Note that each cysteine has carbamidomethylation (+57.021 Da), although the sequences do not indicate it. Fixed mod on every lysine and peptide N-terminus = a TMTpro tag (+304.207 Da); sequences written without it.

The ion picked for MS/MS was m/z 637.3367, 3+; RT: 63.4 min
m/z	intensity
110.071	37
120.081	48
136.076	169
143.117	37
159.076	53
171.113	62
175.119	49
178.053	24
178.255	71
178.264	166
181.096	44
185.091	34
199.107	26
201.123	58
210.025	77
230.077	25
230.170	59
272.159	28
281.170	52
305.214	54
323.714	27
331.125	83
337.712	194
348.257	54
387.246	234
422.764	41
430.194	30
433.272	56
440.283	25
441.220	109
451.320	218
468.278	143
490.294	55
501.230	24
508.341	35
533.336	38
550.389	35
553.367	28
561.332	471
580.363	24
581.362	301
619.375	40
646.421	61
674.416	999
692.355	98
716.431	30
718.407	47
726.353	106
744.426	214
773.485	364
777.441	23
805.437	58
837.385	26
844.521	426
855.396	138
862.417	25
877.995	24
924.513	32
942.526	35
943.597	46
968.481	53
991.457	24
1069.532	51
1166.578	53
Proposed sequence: YIYPTIEGLDHER - high
Elemental formula: C81[13C]7H133N19[15N]2O26
Calculated mass: 1908.9906 Da
Explained intensity: 26%
Cleavages seen: 9 of 12
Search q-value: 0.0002
From protein: Neuroblastoma amplified sequence (Nbas, E9Q411)
Precursor neutral mass: 1908.988 Da
Labelled peaks: 110.071 is H immonium, 136.076 is Y immonium, 175.119 is y1, 305.214 is whole tag, 440.283 is a1, 441.220 is y3, 468.278 is b1, 553.367 is a2, 581.362 is b2, 716.431 is a3, 726.353 is y6, 744.426 is b3, 837.385 is y7-18, 855.396 is y7, 924.513 is b5-18, 942.526 is b5, 968.481 is y8, 1069.532 is y9, 1166.578 is y10

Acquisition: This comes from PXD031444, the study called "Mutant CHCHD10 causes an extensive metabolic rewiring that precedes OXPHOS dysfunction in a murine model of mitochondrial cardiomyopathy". The material is from Mus musculus. Experimental condition: material: heart. Digestion was done with trypsin. The spectra come from Orbitrap Fusion Lumos, and fragmentation was by HCD.